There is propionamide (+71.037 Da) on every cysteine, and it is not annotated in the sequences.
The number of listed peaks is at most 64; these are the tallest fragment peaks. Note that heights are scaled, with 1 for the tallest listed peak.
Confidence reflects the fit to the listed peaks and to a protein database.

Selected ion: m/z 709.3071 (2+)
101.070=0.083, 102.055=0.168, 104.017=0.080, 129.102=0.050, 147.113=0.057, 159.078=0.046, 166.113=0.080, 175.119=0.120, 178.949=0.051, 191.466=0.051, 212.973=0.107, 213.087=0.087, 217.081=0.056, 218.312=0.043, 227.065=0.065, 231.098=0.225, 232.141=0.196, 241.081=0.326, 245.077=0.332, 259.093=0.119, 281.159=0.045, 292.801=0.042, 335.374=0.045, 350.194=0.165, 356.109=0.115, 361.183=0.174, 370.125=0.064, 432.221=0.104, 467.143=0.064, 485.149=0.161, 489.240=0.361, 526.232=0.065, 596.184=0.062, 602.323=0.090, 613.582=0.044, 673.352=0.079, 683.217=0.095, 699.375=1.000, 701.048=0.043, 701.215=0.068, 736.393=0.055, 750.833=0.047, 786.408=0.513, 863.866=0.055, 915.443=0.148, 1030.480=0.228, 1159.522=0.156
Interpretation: EEEDESPLGAEGR (confidence 99%)
Modified residues: none | Molecular formula: C56H88N16O27 | Calculated mass: 1416.6005 Da | Protein match: Paralemmin 3 (PALM3, A0A3Q1LZW1)
What each peak is: 699.38 [y7]; 786.41 [y8]; 489.24 [y5]; 245.08 [internal ED]; 241.08 [b2-H2O]; 1030.48 [y10]; 231.10 [a2]; 232.14 [y2]; 361.18 [y3]; 102.06 [a1]; 350.19 [y7++]; 485.15 [b4-H2O]; 1159.52 [y11]; 915.44 [y9]; 175.12 [y1]; 259.09 [b2]; 432.22 [y4]; 602.32 [y6]; 701.22 [b6-H2O]; 227.07 [internal ED-H2O]; 370.13 [b3-H2O]; 217.08 [internal ES]

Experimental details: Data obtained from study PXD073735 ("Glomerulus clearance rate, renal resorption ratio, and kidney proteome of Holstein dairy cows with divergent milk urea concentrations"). This one is from Bos taurus. Conditions of this sample: strain: German Holstein; material: kidney cortex and medulla; medium: total mixed ration, 15% crude protein. Enzyme used for proteolysis: trypsin. Instrument = Q Exactive HF.